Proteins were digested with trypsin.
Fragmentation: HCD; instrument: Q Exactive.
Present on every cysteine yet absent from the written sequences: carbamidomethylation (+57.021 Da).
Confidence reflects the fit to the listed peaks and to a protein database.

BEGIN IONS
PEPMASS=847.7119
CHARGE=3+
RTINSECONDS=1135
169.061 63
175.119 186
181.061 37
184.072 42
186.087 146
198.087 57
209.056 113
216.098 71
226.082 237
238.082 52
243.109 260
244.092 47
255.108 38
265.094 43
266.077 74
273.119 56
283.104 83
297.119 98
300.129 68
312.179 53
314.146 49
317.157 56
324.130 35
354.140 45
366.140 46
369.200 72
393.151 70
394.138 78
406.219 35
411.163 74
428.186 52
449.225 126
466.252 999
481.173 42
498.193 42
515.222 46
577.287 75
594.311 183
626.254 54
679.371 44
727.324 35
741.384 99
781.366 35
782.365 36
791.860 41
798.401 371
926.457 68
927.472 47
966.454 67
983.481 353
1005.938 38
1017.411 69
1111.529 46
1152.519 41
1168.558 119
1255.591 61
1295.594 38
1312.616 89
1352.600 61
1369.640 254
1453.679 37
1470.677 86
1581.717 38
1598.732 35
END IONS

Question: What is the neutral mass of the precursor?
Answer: In daltons, 2540.114, from (m/z − 1.00728) × 3.

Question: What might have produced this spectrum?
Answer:
1) NQGQSQGQDQTGGSGQGQGFQPGHR [99%]

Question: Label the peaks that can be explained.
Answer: 175.119 is y1, 186.087 is internal QG, 198.087 is internal QS-H2O, 216.098 is internal QS, 226.082 is b2-NH3, 243.109 is b2, 244.092 is internal QD, 255.108 is internal GQS-H2O, 273.119 is internal GQS, 283.104 is b3-NH3, 300.129 is b3, 312.179 is y2, 314.146 is internal QGQ, 369.200 is y3, 411.163 is b4-NH3, 428.186 is b4, 449.225 is y4-NH3, 466.252 is y4, 498.193 is b5-NH3, 515.222 is b5, 577.287 is y5-NH3, 594.311 is y5, 626.254 is b6-NH3, 727.324 is y15-NH3^2, 741.384 is y6, 781.366 is y7-NH3, 798.401 is y7, 926.457 is y8, 966.454 is y9-NH3, 983.481 is y9, 1111.529 is y10, 1168.558 is y11, 1255.591 is y12, 1295.594 is y13-NH3, 1312.616 is y13, 1352.600 is y14-NH3, 1369.640 is y14, 1470.677 is y15, 1581.717 is y16-NH3, 1598.732 is y16

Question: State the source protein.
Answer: Virulence protein SSD1 (MMYC01_205746, A0A175W0S7), residues 309 to 333.

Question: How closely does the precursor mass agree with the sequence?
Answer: Computed m/z 847.7118, giving +0.1 ppm error.

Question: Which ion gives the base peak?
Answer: m/z 466.252 is identified as y4, representing the last 4 residues (PGHR), charge 1+.

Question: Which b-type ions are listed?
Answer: b2, b3, b4 and b5.